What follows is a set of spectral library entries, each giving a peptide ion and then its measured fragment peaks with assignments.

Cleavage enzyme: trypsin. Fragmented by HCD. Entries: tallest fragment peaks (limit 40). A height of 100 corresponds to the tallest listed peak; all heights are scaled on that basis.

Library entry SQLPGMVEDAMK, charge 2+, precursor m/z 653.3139
104.053[2%][immonium M] 105.066[24%] 110.071[3%] 129.102[3%][y1-H2O] 130.086[3%][y1-NH3] 147.113[7%][y1] 155.082[6%][int(PG)] 171.113[3%]
181.061[12%] 188.104[4%][a2] 199.072[7%][b2-NH3] 216.098[100%][b2] 227.268[3%] 227.284[2%] 260.197[2%] 278.154[2%][y2]
286.122[7%][int(PGM)] 329.182[9%][b3] 349.192[3%][y3] 357.196[3%] 385.191[4%][int(PGMV)] 464.218[5%][y4] 489.226[18%][y9^2] 514.234[7%][int(PGMVE)]
545.768[2%][y10^2] 583.256[2%] 593.261[9%][y5] 602.316[3%] 611.250[3%] 629.260[9%][int(PGMVED)] 692.326[6%][y6] 700.298[7%]
755.338[3%] 823.371[4%][y7] 831.339[5%] 880.391[15%][y8] 959.436[3%][y9-H2O] 977.444[61%][y9] 1090.529[8%][y10] 1106.574[5%]
Conf.: confident, 99%

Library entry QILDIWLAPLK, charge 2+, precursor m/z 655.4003
101.071[10%][a1] 110.071[12%] 120.081[15%] 129.066[20%] 129.102[18%][y1-H2O] 130.086[15%][y1-NH3] 136.076[8%] 147.113[34%][y1]
159.092[17%][immonium W] 169.134[12%] 175.119[8%] 183.149[20%][int(PL-CO)] 196.145[37%] 197.129[42%] 201.124[12%][int(LD-CO)] 211.144[17%][int(PL)]
214.155[79%][a2] 224.140[17%][b2-H2O] 229.119[22%][int(LD)] 242.150[21%][b2] 260.197[12%][y2] 300.172[11%][int(IW)] 338.207[10%][b3-NH3] 357.250[100%][y3]
407.229[8%] 415.198[12%][int(DIW)] 428.287[42%][y4] 452.251[20%][b4-H2O] 453.234[20%][b4-NH3] 528.282[15%][int(LDIW)] 541.371[19%][y5] 565.335[11%][b5-H2O]
646.393[12%][p-H2O^2] 727.451[35%][y6] 751.415[12%][b6-H2O] 840.536[14%][y7] 864.498[12%][b7-H2O] 935.536[11%][b8-H2O] 955.562[22%][y8] 1068.646[28%][y9]
Conf.: confident, 99%

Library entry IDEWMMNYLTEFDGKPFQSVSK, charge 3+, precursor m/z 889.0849
102.055[13%][immonium E] 104.053[16%][immonium M] 129.102[45%][y1-H2O] 136.076[14%][immonium Y] 159.092[69%][immonium W] 183.113[14%] 201.124[34%][a2] 229.118[79%][b2]
234.145[29%][y2] 245.077[22%][int(DE)] 246.091[22%][int(MN)] 250.119[15%][int(NY-CO)] 278.114[12%][int(NY)] 288.135[10%][int(EW-CO)] 316.129[14%][int(EW)] 358.161[48%][b3]
373.187[12%][int(PFQ)] 377.131[18%][int(MMN)] 391.198[11%][int(NYL)] 409.154[25%][int(MNY)] 420.245[17%][y4] 431.156[31%][int(DEW)] 516.245[12%][a4] 544.239[13%][b4]
562.197[11%][int(DEWM)] 735.369[14%][y13^2] 791.910[13%][y14^2] 792.424[100%][y7] 873.442[12%][y15^2] 875.018[32%] 930.464[13%][y16^2] 977.543[32%][y9]
995.984[18%][y17^2] 1061.502[12%][y18^2] 1092.570[19%][y10] 1119.114[39%] 1239.638[21%][y11] 1368.681[14%][y12] 1469.729[26%][y13] 1582.812[10%][y14]
Conf.: confident, 99%

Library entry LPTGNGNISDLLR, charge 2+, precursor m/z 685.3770
120.081[14%] 171.113[39%][int(PT-CO)] 175.119[36%][y1] 183.149[31%][a2] 199.108[27%][int(PT)] 207.113[8%] 211.144[27%][b2] 227.280[11%]
238.119[8%][int(PTG-H2O)] 256.129[6%][int(PTG)] 258.145[9%] 288.203[8%][y2] 290.146[11%] 312.191[8%][b3] 370.172[9%][int(PTGN)] 401.287[31%][y3]
516.315[11%][y4] 524.212[8%] 603.346[50%][y5] 607.233[10%] 619.828[13%][y12-H2O^2] 620.324[20%][y12-NH3^2] 620.818[7%] 628.833[80%][y12^2]
716.430[25%][y6] 738.272[21%] 830.474[20%][y7] 853.299[33%] 887.495[44%][y8] 966.384[22%] 984.513[6%][y9-NH3] 1001.538[28%][y9]
1041.531[12%][y10-NH3] 1058.559[94%][y10] 1113.451[7%] 1141.596[10%][y11-H2O] 1142.583[17%][y11-NH3] 1159.607[100%][y11] 1169.594[10%] 1256.659[16%][y12]
Conf.: confident, 99%

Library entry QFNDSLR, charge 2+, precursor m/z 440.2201
120.081[40%][immonium F] 127.087[73%] 129.102[6%] 155.082[37%] 158.092[10%][y1-NH3] 175.119[32%][y1] 186.092[5%] 212.103[9%]
227.276[13%] 230.129[21%] 231.113[43%] 248.139[8%][a2] 253.130[5%] 258.124[6%][b2-H2O] 288.203[6%][y2] 331.209[9%]
375.236[31%][y3] 402.216[5%] 411.220[18%] 422.210[7%] 430.726[6%] 431.215[28%][p-H2O^2] 432.257[16%] 472.252[6%][y4-H2O]
487.195[6%][b4-H2O] 490.262[21%][y4] 569.269[8%] 579.326[12%] 580.328[30%] 587.277[17%][y5-NH3] 604.305[33%][y5] 615.269[5%]
666.355[6%] 667.361[28%] 706.372[8%] 707.365[5%] 723.379[20%] 724.382[100%] 734.366[5%] 751.372[11%][y6]
Conf.: confident, 99%